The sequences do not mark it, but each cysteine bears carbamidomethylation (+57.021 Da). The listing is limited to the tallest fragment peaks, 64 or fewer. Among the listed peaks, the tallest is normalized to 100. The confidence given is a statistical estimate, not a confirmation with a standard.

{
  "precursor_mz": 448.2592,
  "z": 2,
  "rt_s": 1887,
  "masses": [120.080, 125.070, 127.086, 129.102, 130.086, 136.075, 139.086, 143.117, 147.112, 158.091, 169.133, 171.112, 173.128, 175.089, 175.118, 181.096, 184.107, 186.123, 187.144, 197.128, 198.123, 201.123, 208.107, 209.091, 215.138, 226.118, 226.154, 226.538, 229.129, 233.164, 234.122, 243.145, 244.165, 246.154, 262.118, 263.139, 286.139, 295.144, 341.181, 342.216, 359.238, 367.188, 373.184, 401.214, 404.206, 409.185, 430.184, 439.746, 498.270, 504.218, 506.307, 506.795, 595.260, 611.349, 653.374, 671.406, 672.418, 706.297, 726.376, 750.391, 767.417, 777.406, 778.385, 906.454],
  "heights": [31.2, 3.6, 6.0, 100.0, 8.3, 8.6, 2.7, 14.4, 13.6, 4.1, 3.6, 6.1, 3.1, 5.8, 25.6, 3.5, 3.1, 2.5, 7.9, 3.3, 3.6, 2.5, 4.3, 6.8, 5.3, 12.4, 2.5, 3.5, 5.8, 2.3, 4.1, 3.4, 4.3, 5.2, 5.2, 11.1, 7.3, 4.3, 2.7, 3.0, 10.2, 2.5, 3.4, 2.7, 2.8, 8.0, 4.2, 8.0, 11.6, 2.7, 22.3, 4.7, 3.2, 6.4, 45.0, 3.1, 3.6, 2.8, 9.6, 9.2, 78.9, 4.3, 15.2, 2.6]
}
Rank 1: KNFFIAR
Probability: 0.99
Mods: none
Elemental formula: C43H66N12O9
Explained intensity: 46%
Bonds covered: 6 of 6
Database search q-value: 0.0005
Species: Fervidobacterium pennivorans
Order taken from the database: none
Assigned peaks: 175.118 (y1), 246.154 (y2), 359.238 (y3), 506.307 (y4), 653.374 (y5), 767.417 (y6), 243.145 (b2), 158.091 (y1-NH3), 229.129 (y2-NH3), 342.216 (y3-NH3), 750.391 (y6-NH3), 226.118 (b2-NH3), 373.184 (b3-NH3), 439.746 (precursor-NH3²⁺), 234.122 (int. NF-CO), 262.118 (int. NF), 295.144 (int. FF), 409.185 (int. NFF), 120.080 (immonium F)

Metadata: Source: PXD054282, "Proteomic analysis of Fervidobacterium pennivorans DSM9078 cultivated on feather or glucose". The material is from Fervidobacterium pennivorans DSM 9078. The study asks which enzymes the thermophilic anaerobe Fervidobacterium pennivorans DSM 9078 uses to degrade chicken feather keratin. Cells were grown with feather or glucose as the sole carbon source, and both the cellular proteome and the exoproteome were analysed by label-free shotgun proteomics. Experimental condition: strain: DSM 9078; genome: CP003260. The protein sample was treated with trypsin for digestion. Instrument | Orbitrap Exploris 480.